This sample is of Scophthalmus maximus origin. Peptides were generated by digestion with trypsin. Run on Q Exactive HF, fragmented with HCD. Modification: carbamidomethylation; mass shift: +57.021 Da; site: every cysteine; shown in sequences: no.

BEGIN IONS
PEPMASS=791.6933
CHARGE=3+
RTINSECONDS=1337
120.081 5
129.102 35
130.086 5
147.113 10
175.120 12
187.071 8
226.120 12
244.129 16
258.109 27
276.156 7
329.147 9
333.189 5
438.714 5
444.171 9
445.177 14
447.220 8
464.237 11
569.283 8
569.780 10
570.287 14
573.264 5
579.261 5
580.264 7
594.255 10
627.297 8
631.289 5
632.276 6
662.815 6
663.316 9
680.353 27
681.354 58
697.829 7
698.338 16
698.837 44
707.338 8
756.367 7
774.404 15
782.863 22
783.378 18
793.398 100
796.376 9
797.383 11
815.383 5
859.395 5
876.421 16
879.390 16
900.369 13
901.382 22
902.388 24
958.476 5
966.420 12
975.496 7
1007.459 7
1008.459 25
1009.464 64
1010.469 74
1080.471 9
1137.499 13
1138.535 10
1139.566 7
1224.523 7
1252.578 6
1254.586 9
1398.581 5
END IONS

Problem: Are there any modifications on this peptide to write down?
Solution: The answer is yes: oxidation on M20.

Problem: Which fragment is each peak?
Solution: 147.11 = y1 | 276.16 = y2 | 447.22 = y4 | 594.26 = y5 | 707.34 = y6 | 879.39 = y8 | 966.42 = y9 | 1080.47 = y10 | 1224.52 = y12 | 1398.58 = y14 | 876.42 = b9 | 975.50 = b10 | 130.09 = y1-NH3 | 631.29 = b7-H2O | 859.40 = b9-NH3 | 129.10 = a2 | 120.08 = imm(F)

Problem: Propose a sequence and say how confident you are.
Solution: VGGFSNSVQVSSSGNSGDIM[+15.9949]GNEK - near certain

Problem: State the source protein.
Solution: IF rod domain-containing protein (F2P81_011969, A0A6A4ST99), residues 156 to 179 (other genes whose proteins hold it: 2).

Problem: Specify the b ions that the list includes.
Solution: b9 and b10.

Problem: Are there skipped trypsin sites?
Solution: No, none.

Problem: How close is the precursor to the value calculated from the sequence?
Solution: We calculate m/z 791.6923, so the error is +1.3 ppm.